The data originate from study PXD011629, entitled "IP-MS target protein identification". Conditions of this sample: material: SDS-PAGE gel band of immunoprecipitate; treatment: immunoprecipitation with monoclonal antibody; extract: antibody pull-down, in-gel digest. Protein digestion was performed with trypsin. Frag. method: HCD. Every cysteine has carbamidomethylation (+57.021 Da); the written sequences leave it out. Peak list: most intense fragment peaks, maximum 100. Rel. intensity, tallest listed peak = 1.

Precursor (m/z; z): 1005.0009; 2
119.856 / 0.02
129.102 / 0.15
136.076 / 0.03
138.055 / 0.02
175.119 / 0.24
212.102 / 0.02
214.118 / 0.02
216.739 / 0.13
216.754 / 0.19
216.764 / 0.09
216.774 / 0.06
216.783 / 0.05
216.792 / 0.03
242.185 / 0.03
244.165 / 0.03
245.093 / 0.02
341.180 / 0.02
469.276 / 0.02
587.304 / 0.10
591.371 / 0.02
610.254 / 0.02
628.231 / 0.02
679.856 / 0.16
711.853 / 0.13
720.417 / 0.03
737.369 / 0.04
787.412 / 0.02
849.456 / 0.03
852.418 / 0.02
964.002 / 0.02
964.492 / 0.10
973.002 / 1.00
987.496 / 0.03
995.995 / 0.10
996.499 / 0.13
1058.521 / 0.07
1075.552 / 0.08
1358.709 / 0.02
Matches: {"LKTEDSLM(+15.99)PEEEFLRR": 0.99}
Modified residues: oxidation on M8
Calculated mass: 2007.9935 Da
Precursor mass error: -3.1 ppm
Share of listed intensity explained: 65%
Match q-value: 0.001
Protein match: Splicing factor 3A subunit 1 (SF3A1, Q15459)
Protein positions: 685-700
Organism: Homo sapiens
Neutral mass: 2007.987 Da
Assigned peaks:
y1+: 175.12
b2+: 242.19
b5+: 587.30
y4+: 591.37
y11-CH4SO++: 679.86
y11++: 711.85
y5+: 720.42
b7+: 787.41
y6+: 849.46
parent-CH4SO++: 973.00
parent-H2O++: 996.00
parent-NH3++: 996.50
y8-NH3+: 1058.52
y8+: 1075.55
y11-CH4SO+: 1358.71